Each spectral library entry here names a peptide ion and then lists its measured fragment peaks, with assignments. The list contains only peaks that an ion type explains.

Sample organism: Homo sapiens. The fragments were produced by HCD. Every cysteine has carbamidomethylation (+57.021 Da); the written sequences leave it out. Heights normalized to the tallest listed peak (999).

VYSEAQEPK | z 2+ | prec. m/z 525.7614
129.103=47 = y1-H2O
130.087=13 = y1-NH3
136.076=683 = imm Y
147.113=26 = y1
189.087=21 = internal SE-CO
199.072=11 = internal SE-H2O
200.103=30 = internal AQ
217.083=52 = internal SE
223.108=18 = internal YS-CO
226.156=43 = y2-H2O
235.145=721 = a2
244.166=296 = y2
251.104=33 = internal YS
258.110=30 = internal QE
263.140=173 = b2
288.119=24 = internal SEA
311.136=15 = internal EAQ-H2O
329.147=42 = internal EAQ
332.162=10 = b3-H2O
350.173=25 = b3
355.199=98 = y3-H2O
373.209=34 = y3
385.689=14 = y7-H2O²⁺
416.180=42 = internal SEAQ
467.221=46 = y8-H2O²⁺
476.225=12 = y8²⁺
483.259=21 = y4-H2O
484.242=26 = y4-NH3
501.269=38 = y4
516.755=21 = precursor-H2O²⁺
572.306=195 = y5
683.341=10 = y6-H2O
701.350=122 = y6
770.372=41 = y7-H2O
788.382=999 = y7
933.435=52 = y8-H2O
951.446=216 = y8
Assignment confidence: near certain, 99%

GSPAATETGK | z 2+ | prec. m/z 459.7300
117.066=38 = a2
129.102=56 = y1-H2O
130.086=18 = y1-NH3
141.102=152 = internal PA-CO
145.061=46 = b2
147.113=30 = y1
169.097=153 = internal PA
186.124=20 = y2-H2O
204.134=47 = y2
224.103=29 = b3-H2O
231.097=11 = internal TE
240.134=48 = internal PAA
242.113=12 = b3
287.171=10 = y3-H2O
305.182=125 = y3
313.151=14 = b4
341.181=14 = internal PAAT
378.699=57 = y8-H2O²⁺
387.703=999 = y8²⁺
416.215=24 = y4-H2O
434.225=39 = y4
450.724=38 = precursor-H2O²⁺
470.225=27 = internal PAATE
517.262=11 = y5-H2O
535.273=129 = y5
588.298=37 = y6-H2O
606.310=461 = y6
659.336=37 = y7-H2O
677.347=485 = y7
756.387=13 = y8-H2O
774.398=195 = y8
Assignment confidence: near certain, 99%

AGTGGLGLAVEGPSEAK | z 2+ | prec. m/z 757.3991
101.070=169 = a2
147.112=95 = y1
228.134=133 = internal GGL
230.113=55 = b3
269.124=67 = b4-H2O
326.147=182 = b5-H2O
341.219=60 = internal GLGL
344.157=174 = b5
429.243=258 = a6
439.233=186 = b6-H2O
457.240=70 = b6
496.256=172 = b7-H2O
588.299=316 = y6
599.354=70 = a8
627.352=59 = b8
717.340=457 = y7
748.397=134 = precursor-H2O²⁺
816.409=442 = y8
887.448=876 = y9
1057.552=999 = y11
Assignment confidence: near certain, 99%

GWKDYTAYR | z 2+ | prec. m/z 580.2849
136.077=59 = imm Y
158.094=14 = y1-NH3
159.093=53 = imm W
175.120=121 = y1
216.115=260 = a2
244.110=132 = b2
244.132=25 = internal KD
321.158=38 = y2-NH3
338.185=22 = y2
409.223=70 = y3
450.220=117 = y7-NH3²⁺
458.733=353 = y7²⁺
469.224=25 = b4-H2O
487.233=90 = b4
510.273=163 = y4
571.771=27 = precursor-NH3²⁺
673.335=488 = y5
771.333=29 = y6-NH3
788.362=999 = y6
916.458=458 = y7
Assignment confidence: near certain, 99%

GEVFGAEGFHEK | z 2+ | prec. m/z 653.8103
110.072=47 = imm H
120.081=230 = imm F
129.103=23 = y1-H2O
130.087=18 = y1-NH3
147.113=35 = y1
159.077=164 = a2
177.103=19 = internal FG-CO
187.072=679 = b2
205.098=83 = internal FG
219.150=168 = internal VF-CO
229.119=19 = internal EV
247.145=55 = internal VF
258.146=169 = a3
267.110=75 = internal HE
268.133=18 = b3-H2O
276.135=22 = internal FGA
276.157=44 = y2
286.141=445 = b3
304.167=34 = internal VFG
334.141=24 = internal EGF
342.157=38 = internal GFH
395.206=24 = y3-H2O
409.198=22 = y7²⁺
413.216=253 = y3
433.210=17 = b4
437.708=59 = y8²⁺
471.201=62 = internal EGFH
511.243=242 = y9²⁺
560.286=54 = y4
560.777=51 = y10²⁺
617.307=290 = y5
746.344=284 = y6
817.388=214 = y7
856.399=72 = y8-H2O
874.409=999 = y8
1003.467=62 = y9-H2O
1021.478=689 = y9
1120.549=90 = y10
Assignment confidence: near certain, 99%

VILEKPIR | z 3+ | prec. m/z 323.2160
158.092=20 = y1-NH3
175.119=226 = y1
183.149=28 = internal PI-CO
185.165=683 = a2
193.132=43 = y3²⁺
199.181=231 = internal IL-CO
211.145=22 = internal PI
213.160=128 = b2
215.139=296 = internal LE-CO
227.176=114 = internal IL
240.135=195 = internal EK-H2O
243.134=169 = internal LE
248.666=83 = y4-NH3²⁺
257.179=141 = y4²⁺
258.145=30 = internal EK
271.177=19 = y2-NH3
288.203=107 = y2
312.695=178 = y5-H2O²⁺
356.219=14 = internal ILE
367.246=29 = y3-H2O
368.228=56 = y3-NH3
371.230=13 = internal LEK
378.243=786 = y6²⁺
385.256=999 = y3
434.785=341 = y7²⁺
496.326=31 = y4-NH3
513.352=808 = y4
624.382=49 = y5-H2O
642.394=744 = y5
755.476=141 = y6
Assignment confidence: near certain, 99%